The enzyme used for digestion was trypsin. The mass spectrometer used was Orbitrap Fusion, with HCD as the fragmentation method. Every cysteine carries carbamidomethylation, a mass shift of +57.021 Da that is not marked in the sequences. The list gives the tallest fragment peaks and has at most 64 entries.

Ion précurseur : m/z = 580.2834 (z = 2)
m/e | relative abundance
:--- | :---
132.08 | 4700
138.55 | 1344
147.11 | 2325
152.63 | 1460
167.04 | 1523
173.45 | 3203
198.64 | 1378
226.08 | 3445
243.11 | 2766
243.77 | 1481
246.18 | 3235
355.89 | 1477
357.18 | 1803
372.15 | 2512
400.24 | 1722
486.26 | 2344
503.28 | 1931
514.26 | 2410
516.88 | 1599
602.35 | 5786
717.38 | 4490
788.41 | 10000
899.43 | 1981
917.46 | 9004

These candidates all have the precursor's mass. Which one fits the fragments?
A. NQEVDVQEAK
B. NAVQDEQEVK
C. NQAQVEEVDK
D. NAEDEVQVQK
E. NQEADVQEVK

NQEADVQEVK, choice E.

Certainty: confident, 99%
What each peak is: y1 (147.11), y2 (246.18), y4 (503.28), y5 (602.35), y6 (717.38), y7 (788.41), y8 (917.46), b2 (243.11), b3 (372.15), y4-NH3 (486.26), y9-H2O 2+ (514.26), b2-NH3 (226.08), int(VQE) (357.18)